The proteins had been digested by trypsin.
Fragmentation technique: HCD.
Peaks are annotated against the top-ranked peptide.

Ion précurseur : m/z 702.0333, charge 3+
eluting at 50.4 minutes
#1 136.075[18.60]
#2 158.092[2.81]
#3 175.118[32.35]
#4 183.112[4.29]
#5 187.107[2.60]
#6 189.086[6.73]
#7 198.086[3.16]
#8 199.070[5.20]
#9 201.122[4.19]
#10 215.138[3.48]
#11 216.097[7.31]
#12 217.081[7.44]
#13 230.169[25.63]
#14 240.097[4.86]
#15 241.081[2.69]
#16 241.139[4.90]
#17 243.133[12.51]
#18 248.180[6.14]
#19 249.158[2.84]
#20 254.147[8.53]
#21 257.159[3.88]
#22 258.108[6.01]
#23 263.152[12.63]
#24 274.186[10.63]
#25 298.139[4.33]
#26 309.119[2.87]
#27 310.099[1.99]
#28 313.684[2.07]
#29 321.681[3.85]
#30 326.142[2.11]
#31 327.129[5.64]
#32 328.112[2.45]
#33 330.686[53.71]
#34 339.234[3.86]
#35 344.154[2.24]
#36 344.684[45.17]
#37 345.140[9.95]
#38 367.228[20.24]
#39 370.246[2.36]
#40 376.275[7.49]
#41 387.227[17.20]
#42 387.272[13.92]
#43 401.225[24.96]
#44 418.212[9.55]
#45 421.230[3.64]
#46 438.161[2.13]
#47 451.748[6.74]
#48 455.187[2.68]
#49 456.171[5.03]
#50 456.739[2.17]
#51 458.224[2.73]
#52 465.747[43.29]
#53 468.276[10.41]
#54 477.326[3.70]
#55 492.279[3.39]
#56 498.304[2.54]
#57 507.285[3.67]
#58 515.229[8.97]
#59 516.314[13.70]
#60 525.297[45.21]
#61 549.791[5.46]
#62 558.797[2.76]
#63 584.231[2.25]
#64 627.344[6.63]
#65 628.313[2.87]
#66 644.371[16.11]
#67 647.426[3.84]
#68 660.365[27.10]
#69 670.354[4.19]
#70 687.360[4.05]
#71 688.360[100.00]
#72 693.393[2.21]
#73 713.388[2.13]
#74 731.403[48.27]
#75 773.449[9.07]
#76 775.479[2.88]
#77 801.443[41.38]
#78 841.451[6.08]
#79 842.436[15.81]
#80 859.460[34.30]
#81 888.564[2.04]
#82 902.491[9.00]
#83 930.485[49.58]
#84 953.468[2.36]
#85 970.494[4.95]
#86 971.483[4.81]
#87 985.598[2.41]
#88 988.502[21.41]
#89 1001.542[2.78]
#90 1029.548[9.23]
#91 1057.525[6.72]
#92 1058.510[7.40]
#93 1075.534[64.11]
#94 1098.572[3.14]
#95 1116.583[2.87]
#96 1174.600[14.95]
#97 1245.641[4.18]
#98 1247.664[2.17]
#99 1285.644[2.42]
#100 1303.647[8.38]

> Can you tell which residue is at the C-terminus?
That is arginine (R).

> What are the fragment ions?
136.075 imm. Y
158.092 y1-NH3
175.118 y1
187.107 int. VS
189.086 int. SE-CO
198.086 int. QS-H2O
199.070 int. SE-H2O
215.138 int. LE-CO
216.097 int. QS
217.081 int. SE
230.169 intact tag
240.097 int. EQ-H2O
243.133 int. LE
254.147 b3-H2O++
257.159 y2-NH3
258.108 int. EQ
263.152 b3++
274.186 y2
313.684 y5-H2O++
326.142 int. QSQ-H2O
327.129 int. SEQ-H2O
339.234 a1
344.154 int. QSQ
344.684 b4++
345.140 int. SEQ
367.228 b1
370.246 y3-NH3
387.272 y3
401.225 b5++
421.230 y7-H2O++
456.739 b6-H2O++
458.224 int. SQEL
465.747 b6++
468.276 b2
498.304 y4-H2O
507.285 b3-H2O
516.314 y4
525.297 b3
549.791 b8-H2O++
558.797 b8++
627.344 y5-NH3
644.371 y5
660.365 a4
670.354 b4-H2O
688.360 b4
713.388 y6-H2O
731.403 y6
773.449 a5
801.443 b5
841.451 y7-H2O
842.436 y7-NH3
859.460 y7
902.491 a6
930.485 b6
970.494 y8-H2O
971.483 y8-NH3
988.502 y8
1029.548 b7
1057.525 y9-H2O
1058.510 y9-NH3
1075.534 y9
1098.572 b8-H2O
1116.583 b8
1174.600 y10
1285.644 y11-H2O
1303.647 y11

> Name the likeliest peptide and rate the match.
[TMT6plex]-HTGYLEVSEQSQELVR, 99%

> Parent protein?
tRNA methyltransferase 10 homolog C (Trmt10c, Q3UFY8, Mus musculus), residues 376 to 391.